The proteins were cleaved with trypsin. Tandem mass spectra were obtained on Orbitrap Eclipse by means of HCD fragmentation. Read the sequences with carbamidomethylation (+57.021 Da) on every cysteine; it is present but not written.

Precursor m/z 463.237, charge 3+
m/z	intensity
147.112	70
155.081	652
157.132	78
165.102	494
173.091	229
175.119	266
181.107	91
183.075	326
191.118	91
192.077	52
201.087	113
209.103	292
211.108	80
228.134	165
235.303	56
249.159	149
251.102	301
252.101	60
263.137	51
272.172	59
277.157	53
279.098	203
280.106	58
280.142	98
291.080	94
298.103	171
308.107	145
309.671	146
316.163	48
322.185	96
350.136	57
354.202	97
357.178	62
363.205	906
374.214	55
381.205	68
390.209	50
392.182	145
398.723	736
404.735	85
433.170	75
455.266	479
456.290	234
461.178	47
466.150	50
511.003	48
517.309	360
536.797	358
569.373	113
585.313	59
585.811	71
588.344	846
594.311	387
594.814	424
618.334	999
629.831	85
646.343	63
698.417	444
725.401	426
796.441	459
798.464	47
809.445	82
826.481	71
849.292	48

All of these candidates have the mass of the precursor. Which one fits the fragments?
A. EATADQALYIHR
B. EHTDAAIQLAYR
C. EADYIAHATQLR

C = EADYIAHATQLR.

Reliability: 99%
Fragment annotation:
mz,ion
173.091,a2
175.119,y1
181.107,int(AH-CO)
183.075,b2-H2O
201.087,b2
209.103,int(AH)
249.159,int(YI-CO)
251.102,int(DY-CO)
277.157,int(YI)
279.098,int(DY)
280.142,int(AHA)
298.103,b3-H2O
322.185,int(IAH)
350.136,int(ADY)
354.202,y6-H2O(2+)
363.205,y6(2+)
390.209,y7-NH3(2+)
392.182,int(DYI)
398.723,y7(2+)
455.266,y8(2+)
517.309,y4
536.797,y9(2+)
588.344,y5
594.311,y10(2+)
594.814,y10(2+) 13C
629.831,y11(2+)
725.401,y6
796.441,y7